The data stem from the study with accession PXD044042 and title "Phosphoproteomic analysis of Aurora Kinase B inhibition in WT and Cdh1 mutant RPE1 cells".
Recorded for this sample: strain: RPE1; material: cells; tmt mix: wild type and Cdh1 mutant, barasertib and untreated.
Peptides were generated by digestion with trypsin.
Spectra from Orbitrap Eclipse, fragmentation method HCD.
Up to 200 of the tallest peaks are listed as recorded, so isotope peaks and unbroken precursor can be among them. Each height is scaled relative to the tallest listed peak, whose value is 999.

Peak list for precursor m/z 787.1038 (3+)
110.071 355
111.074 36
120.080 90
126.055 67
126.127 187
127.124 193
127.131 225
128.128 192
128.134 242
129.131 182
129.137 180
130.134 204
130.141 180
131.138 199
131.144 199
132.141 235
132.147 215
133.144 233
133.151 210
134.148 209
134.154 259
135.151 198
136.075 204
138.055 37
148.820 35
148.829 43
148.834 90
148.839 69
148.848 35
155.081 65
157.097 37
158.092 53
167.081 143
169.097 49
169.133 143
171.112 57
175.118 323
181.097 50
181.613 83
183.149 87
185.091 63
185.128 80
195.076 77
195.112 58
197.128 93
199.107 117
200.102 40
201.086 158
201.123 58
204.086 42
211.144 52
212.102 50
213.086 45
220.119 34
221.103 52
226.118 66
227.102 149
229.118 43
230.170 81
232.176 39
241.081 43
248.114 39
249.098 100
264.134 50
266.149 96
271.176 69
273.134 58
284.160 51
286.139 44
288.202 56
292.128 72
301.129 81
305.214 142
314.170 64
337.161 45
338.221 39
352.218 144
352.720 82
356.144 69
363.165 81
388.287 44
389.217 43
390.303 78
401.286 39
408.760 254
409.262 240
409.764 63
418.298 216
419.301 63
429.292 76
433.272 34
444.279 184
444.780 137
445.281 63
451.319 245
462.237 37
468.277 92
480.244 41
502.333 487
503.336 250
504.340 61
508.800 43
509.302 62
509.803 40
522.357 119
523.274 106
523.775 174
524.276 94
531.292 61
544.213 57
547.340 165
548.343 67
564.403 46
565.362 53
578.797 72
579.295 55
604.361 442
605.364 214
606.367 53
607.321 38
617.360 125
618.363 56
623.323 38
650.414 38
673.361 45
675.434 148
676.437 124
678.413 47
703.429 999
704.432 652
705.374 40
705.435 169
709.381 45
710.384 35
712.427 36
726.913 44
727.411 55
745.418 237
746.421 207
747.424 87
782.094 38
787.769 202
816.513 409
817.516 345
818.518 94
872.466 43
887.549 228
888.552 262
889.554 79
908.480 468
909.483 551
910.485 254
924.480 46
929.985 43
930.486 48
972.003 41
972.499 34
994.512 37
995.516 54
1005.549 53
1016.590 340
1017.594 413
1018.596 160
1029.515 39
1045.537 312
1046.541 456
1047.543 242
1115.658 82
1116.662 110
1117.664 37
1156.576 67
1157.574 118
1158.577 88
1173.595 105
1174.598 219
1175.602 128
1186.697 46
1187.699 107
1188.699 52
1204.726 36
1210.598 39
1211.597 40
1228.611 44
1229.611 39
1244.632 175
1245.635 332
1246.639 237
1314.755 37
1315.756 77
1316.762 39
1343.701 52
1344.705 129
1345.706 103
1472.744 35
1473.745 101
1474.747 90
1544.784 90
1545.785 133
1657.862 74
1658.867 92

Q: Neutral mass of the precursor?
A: Applying (m/z − 1.00728) × 3 yields 2358.290 Da.

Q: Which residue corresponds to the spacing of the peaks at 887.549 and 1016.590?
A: Gap of 129.041 observed, consistent with residue mass 129.043 for glutamate (E).

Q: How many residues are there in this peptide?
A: Peptide length = 18 residues.

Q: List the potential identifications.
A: (tmtpro)-LEGVLAEVAQHYQDTLIR
Posterior probability: 0.99

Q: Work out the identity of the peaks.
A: 110.071 is Imm-H, 111.074 is Imm-H 13C, 126.127 is reporter ion, 127.124 is reporter ion, 127.131 is reporter ion, 128.128 is reporter ion, 128.134 is reporter ion, 129.131 is reporter ion, 129.137 is reporter ion, 130.134 is reporter ion, 130.141 is reporter ion, 131.138 is reporter ion, 131.144 is reporter ion, 132.141 is reporter ion, 132.147 is reporter ion, 133.144 is reporter ion, 133.151 is reporter ion, 134.148 is reporter ion, 134.154 is reporter ion, 135.151 is reporter ion, 136.075 is Imm-Y, 157.097 is int GV, 158.092 is y_1-NH3, 171.112 is int VA, 175.118 is y_1, 185.128 is int LA, 200.102 is int AQ, 201.086 is int AE, 201.123 is int EV-CO, 229.118 is int EV, 264.134 is int YQ-CO, 271.176 is y_2-NH3, 273.134 is int HY-CO, 286.139 is int EGV, 288.202 is y_2, 292.128 is int YQ, 301.129 is int HY, 305.214 is cleaved tag, 314.170 is int LAE, 337.161 is int AQH, 390.303 is a_1, 401.286 is y_3, 418.298 is b_1, 419.301 is b_1 13C, 502.333 is y_4, 503.336 is y_4 13C, 504.340 is y_4 13C2, 523.274 is y_8++, 544.213 is int HYQD, 547.340 is b_2, 548.343 is b_2 13C, 604.361 is b_3, 605.364 is b_3 13C, 606.367 is b_3 13C2, 617.360 is y_5, 618.363 is y_5 13C, 675.434 is a_4, 676.437 is a_4 13C, 703.429 is b_4, 704.432 is b_4 13C, 705.435 is b_4 13C2, 727.411 is y_6-H2O, 745.418 is y_6, 746.421 is y_6 13C, 747.424 is y_6 13C2, 816.513 is b_5, 817.516 is b_5 13C, 818.518 is b_5 13C2, 887.549 is b_6, 908.480 is y_7, 1016.590 is b_7, 1017.594 is b_7 13C, 1018.596 is b_7 13C2, 1045.537 is y_8, 1115.658 is b_8, 1116.662 is b_8 13C, 1117.664 is b_8 13C2, 1156.576 is y_9-NH3, 1173.595 is y_9, 1186.697 is b_9, 1244.632 is y_10, 1314.755 is b_10, 1343.701 is y_11, 1472.744 is y_12

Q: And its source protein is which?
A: Ras GTPase-activating-like protein IQGAP1 (IQGAP1, P46940), residues 568 to 585.

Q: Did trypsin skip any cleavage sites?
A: There are none.

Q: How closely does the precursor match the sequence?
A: By calculation the m/z is 787.1029, which means an error of +1.2 ppm.

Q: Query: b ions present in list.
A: b1, b2, b3, b4, b5, b6, b7, b8, b9 and b10.